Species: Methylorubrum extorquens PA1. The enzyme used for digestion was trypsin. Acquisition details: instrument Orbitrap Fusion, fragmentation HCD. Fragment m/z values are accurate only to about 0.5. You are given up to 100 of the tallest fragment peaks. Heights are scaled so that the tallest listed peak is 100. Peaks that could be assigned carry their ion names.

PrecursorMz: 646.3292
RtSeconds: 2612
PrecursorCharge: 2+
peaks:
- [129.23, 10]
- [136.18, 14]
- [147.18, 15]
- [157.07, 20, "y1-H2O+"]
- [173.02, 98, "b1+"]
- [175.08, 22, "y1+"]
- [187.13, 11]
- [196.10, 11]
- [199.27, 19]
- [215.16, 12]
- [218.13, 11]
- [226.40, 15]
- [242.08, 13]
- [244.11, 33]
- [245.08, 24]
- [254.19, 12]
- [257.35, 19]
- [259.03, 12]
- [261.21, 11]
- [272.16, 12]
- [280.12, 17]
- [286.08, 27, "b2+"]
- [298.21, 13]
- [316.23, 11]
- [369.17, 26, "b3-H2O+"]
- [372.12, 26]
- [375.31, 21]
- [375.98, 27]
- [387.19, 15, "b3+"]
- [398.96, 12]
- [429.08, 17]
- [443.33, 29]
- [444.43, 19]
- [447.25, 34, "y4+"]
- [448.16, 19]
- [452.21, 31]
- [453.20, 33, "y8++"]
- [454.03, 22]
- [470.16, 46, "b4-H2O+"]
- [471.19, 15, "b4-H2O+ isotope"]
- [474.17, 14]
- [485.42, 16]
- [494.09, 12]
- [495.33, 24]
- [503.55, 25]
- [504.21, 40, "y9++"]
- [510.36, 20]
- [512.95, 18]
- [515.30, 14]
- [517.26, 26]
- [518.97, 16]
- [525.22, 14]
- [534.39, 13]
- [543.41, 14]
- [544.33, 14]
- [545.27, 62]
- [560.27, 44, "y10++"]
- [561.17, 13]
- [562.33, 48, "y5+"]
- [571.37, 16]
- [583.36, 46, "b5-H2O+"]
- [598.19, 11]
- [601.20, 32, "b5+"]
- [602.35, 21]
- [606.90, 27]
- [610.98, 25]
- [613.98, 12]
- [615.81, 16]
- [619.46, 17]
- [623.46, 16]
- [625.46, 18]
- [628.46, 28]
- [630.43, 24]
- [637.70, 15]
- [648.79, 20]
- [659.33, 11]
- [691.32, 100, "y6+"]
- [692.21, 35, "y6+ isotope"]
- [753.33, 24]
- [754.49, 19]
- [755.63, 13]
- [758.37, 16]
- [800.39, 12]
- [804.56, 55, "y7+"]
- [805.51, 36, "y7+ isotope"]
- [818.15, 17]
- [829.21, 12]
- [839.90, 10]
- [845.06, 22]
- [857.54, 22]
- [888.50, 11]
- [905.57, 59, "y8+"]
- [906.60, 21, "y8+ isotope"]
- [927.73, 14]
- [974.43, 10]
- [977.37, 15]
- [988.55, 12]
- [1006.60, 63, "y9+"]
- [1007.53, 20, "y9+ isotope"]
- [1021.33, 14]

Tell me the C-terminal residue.
R = arginine.

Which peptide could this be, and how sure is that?
[+43.0058]-EITTLEDGSKR [90%]